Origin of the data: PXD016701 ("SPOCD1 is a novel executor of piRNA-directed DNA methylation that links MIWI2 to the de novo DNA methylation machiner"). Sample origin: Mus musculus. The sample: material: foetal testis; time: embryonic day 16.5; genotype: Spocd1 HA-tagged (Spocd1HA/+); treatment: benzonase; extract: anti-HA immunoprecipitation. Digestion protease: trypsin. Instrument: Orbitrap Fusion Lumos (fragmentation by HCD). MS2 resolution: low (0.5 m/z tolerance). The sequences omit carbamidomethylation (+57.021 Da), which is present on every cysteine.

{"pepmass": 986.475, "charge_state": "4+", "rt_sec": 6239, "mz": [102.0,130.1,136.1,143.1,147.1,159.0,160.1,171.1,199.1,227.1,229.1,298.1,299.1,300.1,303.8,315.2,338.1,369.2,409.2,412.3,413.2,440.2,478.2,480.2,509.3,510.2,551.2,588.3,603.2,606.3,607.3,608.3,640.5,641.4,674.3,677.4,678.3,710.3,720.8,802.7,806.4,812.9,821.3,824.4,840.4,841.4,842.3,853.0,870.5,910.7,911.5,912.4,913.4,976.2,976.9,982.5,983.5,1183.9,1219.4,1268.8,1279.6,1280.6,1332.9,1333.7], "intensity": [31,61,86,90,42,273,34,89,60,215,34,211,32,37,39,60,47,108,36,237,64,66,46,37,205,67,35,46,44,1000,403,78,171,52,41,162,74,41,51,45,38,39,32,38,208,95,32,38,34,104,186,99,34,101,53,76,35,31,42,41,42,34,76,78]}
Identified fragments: y1 = 147.1 | y3 = 315.2 | y4 = 412.3 | y5 = 509.3 | y6 = 606.3 | y6++ = 303.8 | y7 = 677.4 | y8 = 840.4 | y9 = 911.5 | y10 = 982.5 | y13 = 1279.6 | y13++ = 640.5 | b2 = 171.1 | b3 = 300.1 | b15++ = 870.5 | y1-NH3 = 130.1 | y3-NH3 = 298.1 | a2 = 143.1 | a4 = 369.2 | imm(Y) = 136.1 | imm(W) = 159.0 | y4 iso1 = 413.2 | y5 iso1 = 510.2 | y6 iso1 = 607.3 | y7 iso1 = 678.3 | y8 iso1 = 841.4 | y9 iso1 = 912.4 | y10 iso1 = 983.5
Sequence: GLEPPEEEKNPYKEVYTDMWVEPEAAAYAPPPPAK
Estimated confidence: very high
Share of listed intensity explained: 69%
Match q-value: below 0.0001
Taxon: Mus musculus